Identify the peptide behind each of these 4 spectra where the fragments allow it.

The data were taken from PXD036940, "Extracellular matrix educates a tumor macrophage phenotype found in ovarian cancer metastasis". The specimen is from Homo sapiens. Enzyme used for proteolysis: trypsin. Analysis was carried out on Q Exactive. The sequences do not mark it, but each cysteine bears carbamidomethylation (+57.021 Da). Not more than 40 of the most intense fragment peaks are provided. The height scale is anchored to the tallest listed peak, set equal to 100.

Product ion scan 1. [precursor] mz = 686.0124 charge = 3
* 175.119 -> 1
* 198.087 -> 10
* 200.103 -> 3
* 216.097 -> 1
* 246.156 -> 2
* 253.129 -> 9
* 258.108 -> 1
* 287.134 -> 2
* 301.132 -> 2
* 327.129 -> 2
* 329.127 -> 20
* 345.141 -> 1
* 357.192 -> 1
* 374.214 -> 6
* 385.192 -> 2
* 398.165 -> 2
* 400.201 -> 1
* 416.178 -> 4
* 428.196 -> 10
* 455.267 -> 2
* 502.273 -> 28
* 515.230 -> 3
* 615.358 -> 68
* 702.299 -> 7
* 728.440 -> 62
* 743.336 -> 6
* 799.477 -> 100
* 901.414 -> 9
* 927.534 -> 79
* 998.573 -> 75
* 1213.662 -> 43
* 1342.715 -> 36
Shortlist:
- (carb)-GPMVSAQESQAQAILQQAR | moderate
Fragment annotation:
* 175.119 -> 1 y1
* 198.087 -> 10 b2
* 200.103 -> 3 int(AQ)
* 216.097 -> 1 int(SQ)
* 246.156 -> 2 y2
* 253.129 -> 9 ?
* 258.108 -> 1 int(QE)
* 287.134 -> 2 int(SAQ)
* 301.132 -> 2 a3
* 327.129 -> 2 int(QES-H2O)
* 329.127 -> 20 b3
* 345.141 -> 1 int(QES)
* 357.192 -> 1 y3-NH3
* 374.214 -> 6 y3
* 385.192 -> 2 ?
* 398.165 -> 2 ?
* 400.201 -> 1 a4
* 416.178 -> 4 int(SAQE)
* 428.196 -> 10 b4
* 455.267 -> 2 ?
* 502.273 -> 28 y4
* 515.230 -> 3 b5
* 615.358 -> 68 y5
* 702.299 -> 7 ?
* 728.440 -> 62 y6
* 743.336 -> 6 ?
* 799.477 -> 100 y7
* 901.414 -> 9 ?
* 927.534 -> 79 y8
* 998.573 -> 75 y9
* 1213.662 -> 43 y11
* 1342.715 -> 36 y12

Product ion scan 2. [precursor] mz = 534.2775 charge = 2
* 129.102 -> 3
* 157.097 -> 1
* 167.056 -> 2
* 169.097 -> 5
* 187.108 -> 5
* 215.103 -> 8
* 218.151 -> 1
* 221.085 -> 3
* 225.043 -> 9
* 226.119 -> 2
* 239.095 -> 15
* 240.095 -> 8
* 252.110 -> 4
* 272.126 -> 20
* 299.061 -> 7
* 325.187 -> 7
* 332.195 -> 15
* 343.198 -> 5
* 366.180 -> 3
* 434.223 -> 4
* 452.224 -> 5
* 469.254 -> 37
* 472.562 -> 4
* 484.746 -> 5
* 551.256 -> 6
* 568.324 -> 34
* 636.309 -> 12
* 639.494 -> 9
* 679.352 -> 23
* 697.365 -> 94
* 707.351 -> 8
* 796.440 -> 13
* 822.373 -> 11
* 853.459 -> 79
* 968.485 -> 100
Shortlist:
- VDGVEVHNAK | very high
Fragment annotation:
* 129.102 -> 3 y1-H2O
* 157.097 -> 1 int(GV)
* 167.056 -> 2 ?
* 169.097 -> 5 ?
* 187.108 -> 5 a2
* 215.103 -> 8 b2
* 218.151 -> 1 y2
* 221.085 -> 3 ?
* 225.043 -> 9 ?
* 226.119 -> 2 ?
* 239.095 -> 15 ?
* 240.095 -> 8 ?
* 252.110 -> 4 int(HN)
* 272.126 -> 20 b3
* 299.061 -> 7 ?
* 325.187 -> 7 ?
* 332.195 -> 15 y3
* 343.198 -> 5 ?
* 366.180 -> 3 int(EVH)
* 434.223 -> 4 ?
* 452.224 -> 5 y4-NH3
* 469.254 -> 37 y4
* 472.562 -> 4 ?
* 484.746 -> 5 y9++
* 551.256 -> 6 ?
* 568.324 -> 34 y5
* 636.309 -> 12 ?
* 639.494 -> 9 ?
* 679.352 -> 23 y6-H2O
* 697.365 -> 94 y6
* 707.351 -> 8 ?
* 796.440 -> 13 y7
* 822.373 -> 11 ?
* 853.459 -> 79 y8
* 968.485 -> 100 y9

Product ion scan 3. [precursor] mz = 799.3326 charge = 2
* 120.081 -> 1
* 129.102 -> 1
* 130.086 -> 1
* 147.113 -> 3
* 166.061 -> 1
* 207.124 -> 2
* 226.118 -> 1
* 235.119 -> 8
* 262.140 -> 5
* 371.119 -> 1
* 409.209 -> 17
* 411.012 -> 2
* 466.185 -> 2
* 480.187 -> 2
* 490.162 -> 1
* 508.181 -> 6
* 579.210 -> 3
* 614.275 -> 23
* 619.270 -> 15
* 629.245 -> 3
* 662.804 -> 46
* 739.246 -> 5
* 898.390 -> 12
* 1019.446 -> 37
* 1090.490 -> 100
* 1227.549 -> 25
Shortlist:
- (carb)-DDPHACYSTVFDK | high
Fragment annotation:
* 120.081 -> 1 immonium F
* 129.102 -> 1 y1-H2O
* 130.086 -> 1 y1-NH3
* 147.113 -> 3 y1
* 166.061 -> 1 ?
* 207.124 -> 2 int(PH-CO)
* 226.118 -> 1 ?
* 235.119 -> 8 int(PH)
* 262.140 -> 5 y2
* 371.119 -> 1 b3
* 409.209 -> 17 y3
* 411.012 -> 2 ?
* 466.185 -> 2 int(PHAC)
* 480.187 -> 2 a4
* 490.162 -> 1 ?
* 508.181 -> 6 b4
* 579.210 -> 3 b5
* 614.275 -> 23 y10++
* 619.270 -> 15 ?
* 629.245 -> 3 ?
* 662.804 -> 46 y11++
* 739.246 -> 5 b6
* 898.390 -> 12 ?
* 1019.446 -> 37 y8
* 1090.490 -> 100 y9
* 1227.549 -> 25 y10

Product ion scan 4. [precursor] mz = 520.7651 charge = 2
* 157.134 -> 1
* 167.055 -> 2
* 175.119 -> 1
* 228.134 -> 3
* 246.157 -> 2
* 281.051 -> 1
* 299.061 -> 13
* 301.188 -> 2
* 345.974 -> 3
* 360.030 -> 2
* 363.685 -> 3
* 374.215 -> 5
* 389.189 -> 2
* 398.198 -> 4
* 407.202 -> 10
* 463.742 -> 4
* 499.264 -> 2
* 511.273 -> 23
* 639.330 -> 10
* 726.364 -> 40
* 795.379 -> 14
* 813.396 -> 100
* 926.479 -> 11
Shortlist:
- (carb)-ALSSQHQAR | high
Fragment annotation:
* 157.134 -> 1 ?
* 167.055 -> 2 ?
* 175.119 -> 1 y1
* 228.134 -> 3 b2
* 246.157 -> 2 y2
* 281.051 -> 1 ?
* 299.061 -> 13 ?
* 301.188 -> 2 ?
* 345.974 -> 3 ?
* 360.030 -> 2 ?
* 363.685 -> 3 y6++
* 374.215 -> 5 y3
* 389.189 -> 2 b7-H2O++
* 398.198 -> 4 ?
* 407.202 -> 10 y7++
* 463.742 -> 4 y8++
* 499.264 -> 2 ?
* 511.273 -> 23 y4
* 639.330 -> 10 y5
* 726.364 -> 40 y6
* 795.379 -> 14 b7
* 813.396 -> 100 y7
* 926.479 -> 11 y8